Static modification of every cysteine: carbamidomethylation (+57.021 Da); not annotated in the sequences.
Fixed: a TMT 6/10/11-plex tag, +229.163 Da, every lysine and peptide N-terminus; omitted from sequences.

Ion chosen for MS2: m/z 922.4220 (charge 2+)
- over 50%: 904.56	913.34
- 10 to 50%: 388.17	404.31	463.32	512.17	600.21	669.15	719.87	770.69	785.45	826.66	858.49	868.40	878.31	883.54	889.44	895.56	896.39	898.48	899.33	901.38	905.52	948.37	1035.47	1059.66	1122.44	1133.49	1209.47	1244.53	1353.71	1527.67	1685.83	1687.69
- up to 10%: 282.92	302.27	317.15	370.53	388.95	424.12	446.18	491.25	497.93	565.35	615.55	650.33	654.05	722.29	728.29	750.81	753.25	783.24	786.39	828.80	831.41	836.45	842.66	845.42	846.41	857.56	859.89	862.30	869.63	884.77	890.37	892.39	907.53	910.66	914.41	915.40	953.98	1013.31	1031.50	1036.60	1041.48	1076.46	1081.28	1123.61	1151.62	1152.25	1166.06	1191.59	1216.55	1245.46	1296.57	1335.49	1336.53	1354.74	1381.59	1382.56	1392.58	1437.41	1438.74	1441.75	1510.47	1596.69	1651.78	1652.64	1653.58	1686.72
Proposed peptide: SSSGSSSSYGQHGSGSR (99%)
Mods: only the fixed ones | Calculated monoisotopic mass: 1842.8295 Da | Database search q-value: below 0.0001 | Precursor neutral mass: 1842.829 Da | Order not shown by the fragments: S14-R17
Interpreted peaks:
317.15: b1
388.17: y4-H2O
404.31: b2
446.18: y5-NH3
463.32: a3 or y5
491.25: b3
600.21: y6
719.87: b13 2+
722.29: b6
728.29: y7
785.45: y8
786.39: y8 isotope
868.40: a8
878.31: b8-H2O
896.39: b8
913.34: prec-H2O 2+
948.37: y9
1031.50: a9
1035.47: y10
1036.60: y10 isotope
1041.48: b9-H2O
1122.44: y11
1123.61: y11 isotope
1191.59: y12-H2O
1209.47: y12
1216.55: a11
1244.53: b11
1245.46: b11 isotope
1296.57: y13
1335.49: y14-H2O
1381.59: b12
1438.74: b13
1527.67: y16
1651.78: b16-H2O
1652.64: b16-NH3
1653.58: b16-NH3 isotope

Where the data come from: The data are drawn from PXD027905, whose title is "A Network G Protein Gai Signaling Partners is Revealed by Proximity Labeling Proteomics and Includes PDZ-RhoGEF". The sample was prepared from Homo sapiens. Peptides were produced with trypsin as the protease. Acquisition: CID on Orbitrap Fusion. MS2 resolution: low (0.5 m/z tolerance).